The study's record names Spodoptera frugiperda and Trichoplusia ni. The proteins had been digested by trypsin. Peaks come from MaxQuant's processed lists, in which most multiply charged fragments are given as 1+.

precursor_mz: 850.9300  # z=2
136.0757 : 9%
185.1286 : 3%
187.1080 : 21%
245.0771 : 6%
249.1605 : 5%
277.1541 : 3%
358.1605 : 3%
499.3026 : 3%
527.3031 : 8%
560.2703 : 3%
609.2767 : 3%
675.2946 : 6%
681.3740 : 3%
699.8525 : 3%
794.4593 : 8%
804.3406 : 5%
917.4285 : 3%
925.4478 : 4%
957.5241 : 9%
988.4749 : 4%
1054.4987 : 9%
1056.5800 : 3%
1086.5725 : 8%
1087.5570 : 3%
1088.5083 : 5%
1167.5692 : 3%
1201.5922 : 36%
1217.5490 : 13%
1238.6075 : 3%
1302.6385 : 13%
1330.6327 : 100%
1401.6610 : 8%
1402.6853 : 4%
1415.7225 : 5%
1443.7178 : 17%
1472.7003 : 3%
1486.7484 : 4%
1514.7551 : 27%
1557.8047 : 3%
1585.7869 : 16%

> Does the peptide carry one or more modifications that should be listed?
None.

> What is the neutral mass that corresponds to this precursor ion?
Subtract 1.00728 from the m/z and multiply the result by 2: 1699.845 Da.

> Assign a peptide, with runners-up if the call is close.
#1 LYLHPGLYEDELAAP - 99%

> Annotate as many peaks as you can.
187.1080 y2, 277.1541 b2, 527.3031 b4, 681.3740 b6, 794.4593 b7, 957.5241 b8, 1086.5725 b9, 1201.5922 b10, 1330.6327 b11, 1443.7178 b12, 1514.7551 b13, 1585.7869 b14, 249.1605 a2, 499.3026 a4, 1302.6385 a11, 1415.7225 a12, 1557.8047 a14, 185.1286 internal LA, 245.0771 internal ED, 358.1605 internal DEL, 560.2703 internal PGLYE, 136.0757 Y immonium

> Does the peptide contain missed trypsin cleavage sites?
The peptide contains none.